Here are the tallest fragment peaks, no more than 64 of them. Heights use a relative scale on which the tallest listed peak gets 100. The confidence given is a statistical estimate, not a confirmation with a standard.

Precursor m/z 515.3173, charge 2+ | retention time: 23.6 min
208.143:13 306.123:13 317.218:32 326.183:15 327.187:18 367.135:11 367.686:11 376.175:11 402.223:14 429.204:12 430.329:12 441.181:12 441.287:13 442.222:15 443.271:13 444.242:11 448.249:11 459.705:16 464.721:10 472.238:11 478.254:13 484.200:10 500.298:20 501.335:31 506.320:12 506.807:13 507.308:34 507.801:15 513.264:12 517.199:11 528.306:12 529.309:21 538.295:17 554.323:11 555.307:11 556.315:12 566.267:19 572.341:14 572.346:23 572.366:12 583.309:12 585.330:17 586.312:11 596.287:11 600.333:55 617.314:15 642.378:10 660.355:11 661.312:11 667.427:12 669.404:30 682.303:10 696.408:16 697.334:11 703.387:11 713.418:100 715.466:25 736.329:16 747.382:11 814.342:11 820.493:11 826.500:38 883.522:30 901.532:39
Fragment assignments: 713.418 (b7), 600.333 (b6), 901.532 (y9), 826.500 (b8), 317.218 (y3), 501.335 (y5), 883.522 (b9), 715.466 (y7), 572.341 (a6), 506.807 (prec-NH3++), 583.309 (b6-NH3)
Call: KGETLAILGK - 99%
Modifications: none
Monoisotopic mass: 1028.6230 Da
Explained intensity: 35%
Order not shown by the fragments: G2-E3, T4-L5

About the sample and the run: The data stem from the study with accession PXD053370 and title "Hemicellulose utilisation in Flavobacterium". The sample analysed here came from Flavobacterium sp. F52. The sample: strain: DSM2064 (UW101); material: whole cells; medium: minimal A medium with xyloglucan. Proteins were subjected to digestion with trypsin. Note that the instrument was Orbitrap Fusion.